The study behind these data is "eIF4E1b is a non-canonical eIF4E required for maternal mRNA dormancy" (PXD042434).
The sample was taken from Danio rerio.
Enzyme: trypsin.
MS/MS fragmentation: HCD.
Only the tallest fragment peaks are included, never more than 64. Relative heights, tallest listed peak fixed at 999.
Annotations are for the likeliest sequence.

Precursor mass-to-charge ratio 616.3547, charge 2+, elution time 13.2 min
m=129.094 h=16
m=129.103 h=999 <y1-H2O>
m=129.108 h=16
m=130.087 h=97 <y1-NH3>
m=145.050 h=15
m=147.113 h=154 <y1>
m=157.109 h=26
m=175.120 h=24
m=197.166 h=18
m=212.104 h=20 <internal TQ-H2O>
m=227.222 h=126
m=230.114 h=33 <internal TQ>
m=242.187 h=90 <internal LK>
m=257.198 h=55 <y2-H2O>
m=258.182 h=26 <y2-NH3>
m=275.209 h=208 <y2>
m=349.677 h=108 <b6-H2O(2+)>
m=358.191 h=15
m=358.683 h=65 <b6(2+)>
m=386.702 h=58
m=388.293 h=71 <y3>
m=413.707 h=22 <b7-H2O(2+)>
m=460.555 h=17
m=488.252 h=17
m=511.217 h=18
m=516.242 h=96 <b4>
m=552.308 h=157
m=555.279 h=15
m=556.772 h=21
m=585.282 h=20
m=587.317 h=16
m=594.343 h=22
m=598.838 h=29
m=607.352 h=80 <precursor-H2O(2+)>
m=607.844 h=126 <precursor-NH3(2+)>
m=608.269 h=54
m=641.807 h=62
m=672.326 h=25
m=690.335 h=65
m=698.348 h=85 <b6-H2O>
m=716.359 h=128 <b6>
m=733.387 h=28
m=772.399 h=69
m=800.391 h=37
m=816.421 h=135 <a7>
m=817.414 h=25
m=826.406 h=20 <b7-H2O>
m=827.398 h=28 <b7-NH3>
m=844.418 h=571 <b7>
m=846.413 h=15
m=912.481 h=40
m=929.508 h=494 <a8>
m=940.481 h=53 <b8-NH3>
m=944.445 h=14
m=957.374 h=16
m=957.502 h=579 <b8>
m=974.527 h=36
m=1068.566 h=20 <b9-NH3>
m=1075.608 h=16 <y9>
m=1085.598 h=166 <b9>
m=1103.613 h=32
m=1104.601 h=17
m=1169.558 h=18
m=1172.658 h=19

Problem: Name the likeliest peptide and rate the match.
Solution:
1. RETEVTQLKK: confident, 99%

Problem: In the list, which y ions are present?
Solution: y1, y2, y3 and y9.

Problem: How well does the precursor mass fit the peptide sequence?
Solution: The error is +1.3 ppm, given a calculated m/z of 616.3539.

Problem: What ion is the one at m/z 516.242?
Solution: The m/z 516.242 peak is b4, meaning the first 4 residues (RETE), charge 1+.

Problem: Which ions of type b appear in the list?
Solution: b4, b6, b7, b8 and b9.